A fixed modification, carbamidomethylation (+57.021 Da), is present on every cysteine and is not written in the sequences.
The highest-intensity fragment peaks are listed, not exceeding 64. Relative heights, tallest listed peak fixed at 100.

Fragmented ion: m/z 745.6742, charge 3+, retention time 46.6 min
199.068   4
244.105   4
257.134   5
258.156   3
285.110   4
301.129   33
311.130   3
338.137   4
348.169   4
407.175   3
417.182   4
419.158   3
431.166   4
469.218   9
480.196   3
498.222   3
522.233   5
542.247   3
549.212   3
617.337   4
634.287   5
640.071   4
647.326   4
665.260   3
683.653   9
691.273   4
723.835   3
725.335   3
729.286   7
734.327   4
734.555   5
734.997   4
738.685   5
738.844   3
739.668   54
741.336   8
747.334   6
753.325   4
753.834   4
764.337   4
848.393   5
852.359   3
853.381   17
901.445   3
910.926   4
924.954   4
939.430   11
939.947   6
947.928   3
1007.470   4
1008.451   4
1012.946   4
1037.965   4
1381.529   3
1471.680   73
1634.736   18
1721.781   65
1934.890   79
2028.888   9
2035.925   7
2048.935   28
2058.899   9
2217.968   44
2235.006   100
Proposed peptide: WNGGVSYPIQSGHGCIGCSAK
Reliability: fairly high, 90%
Formula: C95H143N29O30S2
Explained intensity: 65%
Species: Flavobacterium johnsoniae
Stretches of unproven order: P8-H13, G14-I16, G17-K21
Annotated peaks: 301.129 (b2+) | 522.233 (y5+) | 683.653 (y20+++) | 739.668 (parent-H2O+++) | 764.337 (b7+) | 848.393 (b16-H2O++) | 852.359 (y8+) | 910.926 (y17++) | 939.430 (y18++) | 1471.680 (y14+) | 1634.736 (y15+) | 1721.781 (y16+) | 1934.890 (y19+) | 2048.935 (y20+) | 2235.006 (parent+)

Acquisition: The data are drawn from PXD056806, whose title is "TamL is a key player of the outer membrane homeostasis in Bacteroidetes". The biological material was derived from Flavobacterium johnsoniae. The sample: medium: CYE medium. Proteins were proteolysed with trypsin. Acquired on timsTOF Pro.